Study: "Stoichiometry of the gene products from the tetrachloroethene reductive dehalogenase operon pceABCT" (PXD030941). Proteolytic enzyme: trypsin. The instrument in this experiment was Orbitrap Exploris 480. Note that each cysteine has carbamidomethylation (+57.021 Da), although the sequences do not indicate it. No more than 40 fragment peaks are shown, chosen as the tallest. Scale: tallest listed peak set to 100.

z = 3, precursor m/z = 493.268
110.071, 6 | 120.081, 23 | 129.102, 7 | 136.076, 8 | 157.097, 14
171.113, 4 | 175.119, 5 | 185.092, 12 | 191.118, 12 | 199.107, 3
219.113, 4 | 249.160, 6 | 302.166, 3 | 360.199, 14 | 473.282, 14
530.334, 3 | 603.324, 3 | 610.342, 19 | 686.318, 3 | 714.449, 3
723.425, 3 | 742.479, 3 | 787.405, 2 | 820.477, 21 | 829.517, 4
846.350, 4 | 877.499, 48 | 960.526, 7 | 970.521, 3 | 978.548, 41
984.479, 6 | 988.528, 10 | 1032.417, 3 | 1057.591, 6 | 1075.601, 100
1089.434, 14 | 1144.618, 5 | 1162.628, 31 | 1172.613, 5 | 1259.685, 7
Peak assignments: H immonium 110.071, F immonium 120.081, int. PS-CO 157.097, int. IG 171.113, y1 175.119, int. PS 185.092, a2 191.118, int. PT 199.107, b2 219.113, y4 360.199, y5 473.282, int. PTGPLH 603.324, y6 610.342, y7 723.425, y8 820.477, y9 877.499, y10 978.548, y11-H2O 1057.591, y11 1075.601, y12-H2O 1144.618, y12 1162.628, y13 1259.685
Candidate: FAPSPTGPLHIGGAR (0.99)
Modified residues: none
Theoretical neutral mass: 1476.7837 Da
Intensity explained: 81%
Observed mass: 1476.782 Da
Order not shown by the fragments: F1-A2, G12-A14
Apparently also in the isolation window: YIIGGECGHMWR (3+), giving y5 686.318, y6 846.350, y8 1032.417, y9 1089.434